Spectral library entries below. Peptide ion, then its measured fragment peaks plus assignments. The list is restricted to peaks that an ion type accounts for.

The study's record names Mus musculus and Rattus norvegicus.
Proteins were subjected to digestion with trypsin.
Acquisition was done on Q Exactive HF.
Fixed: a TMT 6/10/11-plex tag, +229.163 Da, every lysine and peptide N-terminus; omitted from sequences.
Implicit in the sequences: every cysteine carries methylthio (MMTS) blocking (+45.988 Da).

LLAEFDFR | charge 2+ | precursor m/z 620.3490
-----
m=112.086 i=3 immonium R-NH3
m=120.080 i=45 immonium F
m=157.133 i=8 internal LA-CO
m=158.091 i=10 y1-NH3
m=173.091 i=2 internal AE-CO
m=175.118 i=31 y1
m=185.127 i=7 internal LA
m=201.086 i=3 internal AE
m=230.169 i=78 intact tag
m=263.100 i=2 internal FD
m=305.159 i=12 y2-NH3
m=314.169 i=2 internal LAE
m=315.257 i=18 a1
m=322.185 i=100 y2
m=343.252 i=36 b1
m=456.335 i=17 b2
m=527.372 i=10 b3
m=656.414 i=10 b4
m=784.358 i=3 y6
m=803.479 i=7 b5
m=897.438 i=3 y7
m=898.447 i=3 y7 M+1
m=918.509 i=54 b6
-----
Probability: 0.99

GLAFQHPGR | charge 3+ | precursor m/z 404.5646
-----
m=110.071 i=81 immonium H
m=112.086 i=6 immonium R-NH3
m=120.080 i=52 immonium F
m=155.081 i=4 internal PG
m=158.091 i=22 y1-NH3
m=175.118 i=53 y1
m=230.169 i=100 intact tag
m=232.139 i=5 y2
m=233.627 i=4 y4(2+)
m=235.117 i=5 internal HP
m=259.195 i=6 a1
m=287.190 i=26 b1
m=312.165 i=6 y3-NH3
m=329.191 i=49 y3
m=372.279 i=18 a2
m=400.273 i=24 b2
m=443.314 i=5 a3
m=466.249 i=5 y4
m=471.310 i=55 b3
m=577.281 i=4 y5-NH3
m=594.309 i=5 y5
m=618.378 i=21 b4
m=746.435 i=15 b5
-----
Probability: 0.99

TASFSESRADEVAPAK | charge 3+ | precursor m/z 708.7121
-----
m=112.086 i=3 immonium R-NH3
m=120.080 i=8 immonium F
m=199.070 i=5 internal SE-H2O
m=217.081 i=6 internal SE
m=230.169 i=100 intact tag
m=303.221 i=7 a1
m=331.216 i=4 b1
m=376.273 i=25 y1
m=402.252 i=12 b2
m=489.284 i=5 b3
m=544.363 i=35 y3
m=608.358 i=6 a4
m=615.398 i=16 y4
m=636.355 i=7 b4
m=636.855 i=27 y10(2+)
m=641.315 i=24 b10(2+)
m=703.042 i=20 precursor-NH3(3+)
m=723.383 i=7 b5
m=755.367 i=7 b12(2+)
m=843.513 i=6 y6
m=852.426 i=26 b6
-----
Probability: 0.99